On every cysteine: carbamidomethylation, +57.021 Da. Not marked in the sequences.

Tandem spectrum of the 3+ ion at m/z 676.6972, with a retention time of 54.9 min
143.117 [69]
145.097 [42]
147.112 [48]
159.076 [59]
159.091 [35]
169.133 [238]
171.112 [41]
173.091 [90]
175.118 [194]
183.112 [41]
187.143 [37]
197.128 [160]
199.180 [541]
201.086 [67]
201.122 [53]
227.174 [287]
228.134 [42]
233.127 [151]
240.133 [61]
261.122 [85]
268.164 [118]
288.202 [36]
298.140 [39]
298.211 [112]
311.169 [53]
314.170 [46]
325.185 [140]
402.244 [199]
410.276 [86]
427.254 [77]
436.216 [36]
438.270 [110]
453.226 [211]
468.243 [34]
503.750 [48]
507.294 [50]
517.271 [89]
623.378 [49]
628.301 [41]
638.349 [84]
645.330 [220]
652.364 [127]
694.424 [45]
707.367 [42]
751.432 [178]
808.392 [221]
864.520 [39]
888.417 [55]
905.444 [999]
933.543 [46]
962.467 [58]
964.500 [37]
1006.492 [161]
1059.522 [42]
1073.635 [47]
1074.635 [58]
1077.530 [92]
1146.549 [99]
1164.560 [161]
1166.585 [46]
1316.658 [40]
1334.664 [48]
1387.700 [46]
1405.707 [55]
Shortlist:
- LIAEPVAGISATPYQDNLR, 99%
Mods: none
Formula: C90H146N24O29
Calculated mass: 2027.0688 Da
Explained intensity: 86%
Bonds covered: 16 of 18
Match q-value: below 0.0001
From protein: UBC core domain-containing protein (PTTT1_LOCUS13986, A0A8J9X513)
Residues: 5-23
Taxon: Phaeodactylum tricornutum
Precursor neutral mass: 2027.070 Da
What each peak is:
| m/z | ion |
|---|---|
| 143.117 | int. VA-CO |
| 145.097 | int. AT-CO |
| 159.076 | int. SA |
| 169.133 | int. PV-CO |
| 171.112 | int. VA |
| 173.091 | int. AT |
| 175.118 | y1+ |
| 183.112 | int. IS-H2O |
| 197.128 | int. PV |
| 199.180 | a2+ |
| 201.086 | int. AE |
| 201.122 | int. IS |
| 227.174 | b2+ |
| 228.134 | int. NL |
| 233.127 | int. PY-CO |
| 261.122 | int. PY |
| 268.164 | int. PVA |
| 288.202 | y2+ |
| 298.140 | int. AEP |
| 298.211 | b3+ |
| 314.170 | int. IAE |
| 325.185 | int. PVAG |
| 402.244 | y3+ |
| 427.254 | b4+ |
| 438.270 | int. PVAGI |
| 453.226 | y7++ |
| 503.750 | y8++ |
| 517.271 | y4+ |
| 623.378 | b6+ |
| 628.301 | y5-NH3+ |
| 645.330 | y5+ |
| 751.432 | b8+ |
| 808.392 | y6+ |
| 864.520 | b9+ |
| 888.417 | y7-NH3+ |
| 905.444 | y7+ |
| 933.543 | b10-H2O+ |
| 1006.492 | y8+ |
| 1059.522 | y9-H2O+ |
| 1077.530 | y9+ |
| 1146.549 | y10-H2O+ |
| 1164.560 | y10+ |
| 1316.658 | y12-H2O+ |
| 1334.664 | y12+ |
| 1387.700 | y13-H2O+ |
| 1405.707 | y13+ |

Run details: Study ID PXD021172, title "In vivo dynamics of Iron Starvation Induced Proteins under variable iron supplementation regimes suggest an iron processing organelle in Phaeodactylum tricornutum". Sample origin: Phaeodactylum tricornutum. Sample conditions: material: cells. Cleavage enzyme: trypsin. MS instrument: Q Exactive Plus.